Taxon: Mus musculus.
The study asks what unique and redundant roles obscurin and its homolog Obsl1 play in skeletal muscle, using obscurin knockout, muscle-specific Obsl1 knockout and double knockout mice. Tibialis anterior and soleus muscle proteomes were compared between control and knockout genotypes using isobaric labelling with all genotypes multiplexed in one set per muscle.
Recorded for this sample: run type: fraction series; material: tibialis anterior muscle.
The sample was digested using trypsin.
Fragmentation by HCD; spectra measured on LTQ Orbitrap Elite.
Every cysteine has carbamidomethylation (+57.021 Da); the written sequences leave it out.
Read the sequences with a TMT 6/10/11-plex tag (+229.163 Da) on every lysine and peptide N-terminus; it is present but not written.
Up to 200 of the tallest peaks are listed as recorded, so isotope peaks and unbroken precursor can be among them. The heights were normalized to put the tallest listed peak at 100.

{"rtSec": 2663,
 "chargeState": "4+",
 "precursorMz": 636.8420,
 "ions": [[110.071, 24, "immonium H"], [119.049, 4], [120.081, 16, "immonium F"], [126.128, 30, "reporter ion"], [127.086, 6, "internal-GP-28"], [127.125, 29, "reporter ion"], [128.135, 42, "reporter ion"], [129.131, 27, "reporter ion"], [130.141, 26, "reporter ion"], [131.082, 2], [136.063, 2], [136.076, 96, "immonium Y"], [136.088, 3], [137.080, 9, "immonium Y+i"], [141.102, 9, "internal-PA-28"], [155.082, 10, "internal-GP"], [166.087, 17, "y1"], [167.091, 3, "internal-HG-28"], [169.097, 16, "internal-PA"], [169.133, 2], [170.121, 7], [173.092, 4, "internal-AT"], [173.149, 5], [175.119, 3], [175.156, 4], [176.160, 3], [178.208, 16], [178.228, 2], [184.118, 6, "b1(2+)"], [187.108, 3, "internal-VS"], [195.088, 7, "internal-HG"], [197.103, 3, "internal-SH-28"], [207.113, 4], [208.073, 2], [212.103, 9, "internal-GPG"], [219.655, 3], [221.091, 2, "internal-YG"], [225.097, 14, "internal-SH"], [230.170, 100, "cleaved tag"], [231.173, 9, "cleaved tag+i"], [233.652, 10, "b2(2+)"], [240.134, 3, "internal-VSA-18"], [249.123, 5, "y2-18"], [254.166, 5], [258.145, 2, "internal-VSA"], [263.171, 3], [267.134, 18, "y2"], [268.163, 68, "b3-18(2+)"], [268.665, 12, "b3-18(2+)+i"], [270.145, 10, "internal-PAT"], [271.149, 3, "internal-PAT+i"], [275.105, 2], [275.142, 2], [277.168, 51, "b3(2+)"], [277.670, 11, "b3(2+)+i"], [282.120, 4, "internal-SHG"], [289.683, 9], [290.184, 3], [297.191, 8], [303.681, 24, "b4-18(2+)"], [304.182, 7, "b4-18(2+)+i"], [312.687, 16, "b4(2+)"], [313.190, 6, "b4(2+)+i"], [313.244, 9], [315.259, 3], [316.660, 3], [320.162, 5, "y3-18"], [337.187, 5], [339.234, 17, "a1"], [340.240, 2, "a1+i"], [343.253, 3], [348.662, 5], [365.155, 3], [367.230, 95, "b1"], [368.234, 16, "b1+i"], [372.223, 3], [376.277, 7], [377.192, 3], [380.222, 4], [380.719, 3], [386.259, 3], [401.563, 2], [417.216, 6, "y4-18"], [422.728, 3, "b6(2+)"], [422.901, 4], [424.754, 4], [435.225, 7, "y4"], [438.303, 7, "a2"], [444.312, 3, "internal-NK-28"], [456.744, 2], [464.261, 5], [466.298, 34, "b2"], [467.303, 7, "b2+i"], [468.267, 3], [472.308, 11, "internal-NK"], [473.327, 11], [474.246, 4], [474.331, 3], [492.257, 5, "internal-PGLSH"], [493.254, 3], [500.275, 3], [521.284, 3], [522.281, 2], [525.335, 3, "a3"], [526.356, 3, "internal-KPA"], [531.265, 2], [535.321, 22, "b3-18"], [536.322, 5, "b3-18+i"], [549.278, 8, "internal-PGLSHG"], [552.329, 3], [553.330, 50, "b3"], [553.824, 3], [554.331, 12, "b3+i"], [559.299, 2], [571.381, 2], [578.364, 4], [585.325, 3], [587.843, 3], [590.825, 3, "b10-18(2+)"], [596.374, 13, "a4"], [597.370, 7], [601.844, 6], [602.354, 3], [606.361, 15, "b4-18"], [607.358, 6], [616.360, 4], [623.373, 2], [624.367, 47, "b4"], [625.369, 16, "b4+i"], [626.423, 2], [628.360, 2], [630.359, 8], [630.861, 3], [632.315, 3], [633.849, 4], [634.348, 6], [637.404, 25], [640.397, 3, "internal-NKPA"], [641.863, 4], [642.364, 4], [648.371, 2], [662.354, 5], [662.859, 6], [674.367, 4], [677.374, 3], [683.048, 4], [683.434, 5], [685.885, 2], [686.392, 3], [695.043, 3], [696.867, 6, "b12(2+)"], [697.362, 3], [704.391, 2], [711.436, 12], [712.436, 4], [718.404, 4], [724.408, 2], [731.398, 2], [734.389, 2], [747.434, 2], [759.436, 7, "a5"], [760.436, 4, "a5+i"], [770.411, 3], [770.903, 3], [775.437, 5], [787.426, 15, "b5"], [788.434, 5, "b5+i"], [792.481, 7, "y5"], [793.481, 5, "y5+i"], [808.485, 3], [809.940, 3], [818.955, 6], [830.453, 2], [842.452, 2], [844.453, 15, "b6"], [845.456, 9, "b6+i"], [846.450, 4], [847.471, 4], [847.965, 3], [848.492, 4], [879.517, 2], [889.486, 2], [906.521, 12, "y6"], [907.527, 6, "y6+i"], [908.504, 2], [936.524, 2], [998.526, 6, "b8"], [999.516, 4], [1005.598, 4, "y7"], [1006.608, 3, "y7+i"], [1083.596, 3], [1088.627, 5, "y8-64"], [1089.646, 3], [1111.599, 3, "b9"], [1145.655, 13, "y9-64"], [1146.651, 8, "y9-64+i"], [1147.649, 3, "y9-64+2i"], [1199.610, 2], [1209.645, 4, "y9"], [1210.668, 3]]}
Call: HVSAYGPGLSHGM(ox)VNKPATF (99%)
Modifications: oxidation on M13
Formula: C109[13C]8H180N28[15N]2O31S
Monoisotopic mass: 2543.3361 Da
Mass error: +1.1 ppm
Intensity explained: 75%
Bonds covered: 16 of 19
From protein: Filamin-C (Flnc, Q8VHX6)
Species: Mus musculus
Specificity: one end was not made by the enzyme